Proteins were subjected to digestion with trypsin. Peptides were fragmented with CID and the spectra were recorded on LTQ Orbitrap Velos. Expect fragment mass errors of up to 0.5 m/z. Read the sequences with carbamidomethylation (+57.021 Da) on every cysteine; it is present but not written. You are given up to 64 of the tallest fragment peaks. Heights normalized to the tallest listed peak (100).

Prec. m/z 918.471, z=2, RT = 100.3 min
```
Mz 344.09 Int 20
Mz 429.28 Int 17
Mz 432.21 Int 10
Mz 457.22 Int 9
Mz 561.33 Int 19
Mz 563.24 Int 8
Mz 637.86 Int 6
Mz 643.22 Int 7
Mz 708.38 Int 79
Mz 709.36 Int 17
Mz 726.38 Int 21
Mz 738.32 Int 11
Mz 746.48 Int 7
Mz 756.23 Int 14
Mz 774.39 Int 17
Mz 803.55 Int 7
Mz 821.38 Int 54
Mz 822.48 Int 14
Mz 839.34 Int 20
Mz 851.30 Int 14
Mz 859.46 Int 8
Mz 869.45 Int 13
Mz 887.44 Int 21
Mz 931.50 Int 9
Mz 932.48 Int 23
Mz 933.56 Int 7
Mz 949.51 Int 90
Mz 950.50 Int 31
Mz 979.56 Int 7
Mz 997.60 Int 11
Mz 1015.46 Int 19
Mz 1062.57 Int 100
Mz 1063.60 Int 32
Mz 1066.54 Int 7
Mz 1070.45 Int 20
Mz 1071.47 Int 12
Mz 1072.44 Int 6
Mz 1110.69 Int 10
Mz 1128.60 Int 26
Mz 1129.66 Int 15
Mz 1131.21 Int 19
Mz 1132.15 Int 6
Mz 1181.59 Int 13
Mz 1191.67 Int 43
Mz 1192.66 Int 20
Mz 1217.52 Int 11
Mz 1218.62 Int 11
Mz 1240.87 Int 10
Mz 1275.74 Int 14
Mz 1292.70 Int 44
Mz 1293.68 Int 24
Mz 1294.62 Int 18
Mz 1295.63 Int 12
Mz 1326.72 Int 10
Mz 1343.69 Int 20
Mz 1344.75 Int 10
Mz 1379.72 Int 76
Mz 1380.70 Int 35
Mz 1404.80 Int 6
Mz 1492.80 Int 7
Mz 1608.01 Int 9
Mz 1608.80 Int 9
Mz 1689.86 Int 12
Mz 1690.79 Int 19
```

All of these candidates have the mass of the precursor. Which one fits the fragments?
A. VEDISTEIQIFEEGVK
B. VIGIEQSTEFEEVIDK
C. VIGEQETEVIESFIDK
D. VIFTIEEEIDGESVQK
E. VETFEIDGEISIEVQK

Choice A, VEDISTEIQIFEEGVK. b and y ions matched: 21 for A, 1 for B, 4 for C, 1 for D and 2 for E.

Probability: 0.99
Peak identities: b3 at 344.09 | a4 at 429.28 | y4 at 432.21 | b4 at 457.22 | y5 at 561.33 | y11-H2O 2+ at 637.86 | y6 at 708.38 | y6 isotope at 709.36 | a7 at 746.48 | b7-H2O at 756.23 | b7 at 774.39 | y7-H2O at 803.55 | y7 at 821.38 | y7 isotope at 822.48 | a8 at 859.46 | b8-H2O at 869.45 | b8 at 887.44 | y8-H2O at 931.50 | y8-NH3 at 932.48 | y8-NH3 isotope at 933.56 | y8 at 949.51 | y8 isotope at 950.50 | b9 at 1015.46 | y9 at 1062.57 | y9 isotope at 1063.60 | b10 at 1128.60 | b10 isotope at 1129.66 | y10 at 1191.67 | y10 isotope at 1192.66 | b11 at 1275.74 | y11 at 1292.70 | y11 isotope at 1293.68 | y12 at 1379.72 | y12 isotope at 1380.70 | b12 at 1404.80 | y13 at 1492.80 | b15 at 1689.86